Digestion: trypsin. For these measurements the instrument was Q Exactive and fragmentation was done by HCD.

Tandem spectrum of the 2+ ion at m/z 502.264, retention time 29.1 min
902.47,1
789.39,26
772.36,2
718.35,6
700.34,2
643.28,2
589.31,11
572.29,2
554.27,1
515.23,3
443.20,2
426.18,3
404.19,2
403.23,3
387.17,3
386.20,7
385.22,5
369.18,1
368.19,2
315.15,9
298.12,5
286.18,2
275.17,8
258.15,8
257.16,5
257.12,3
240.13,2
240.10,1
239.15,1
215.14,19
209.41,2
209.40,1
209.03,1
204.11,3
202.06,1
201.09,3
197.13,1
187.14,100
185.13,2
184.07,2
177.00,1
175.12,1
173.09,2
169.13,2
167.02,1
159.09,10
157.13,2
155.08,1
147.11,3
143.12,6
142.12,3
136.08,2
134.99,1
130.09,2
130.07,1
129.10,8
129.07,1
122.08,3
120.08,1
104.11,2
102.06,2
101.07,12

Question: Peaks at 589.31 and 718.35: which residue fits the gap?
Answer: The peaks are 129.04 apart, matching glutamate (E) with residue mass 129.04.

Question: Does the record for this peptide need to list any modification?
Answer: No.

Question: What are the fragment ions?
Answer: a2 = 187.14; y6 = 789.39; b2 = 215.14; imm Q = 101.07; y4 = 589.31; imm W = 159.09; int(WQ) = 315.15; y1-H2O = 129.10; y2 = 275.17; y2-NH3 = 258.15; y3-NH3 = 386.20; y5 = 718.35; y3-H2O = 385.22; y2-H2O = 257.16; y1 = 147.11; int(AEW) = 387.17; int(AE) = 201.09; y3 = 403.23; int(AEWQ) = 515.23; int(QQ) = 257.12; int(AE-CO) = 173.09; y1-NH3 = 130.09; y6-NH3 = 772.36; b3 = 286.18; int(WQQ) = 443.20; int(LA-CO) = 157.13; int(LA) = 185.13; y4-NH3 = 572.29; y5-H2O = 700.34; imm E = 102.06; b2-H2O = 197.13; y7 = 902.47

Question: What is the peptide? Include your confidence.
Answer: TLAEWQQK, very strong, 99%

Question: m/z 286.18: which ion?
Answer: Ion b3 is the peak at m/z 286.18: the first 3 residues (TLA), charge 1+.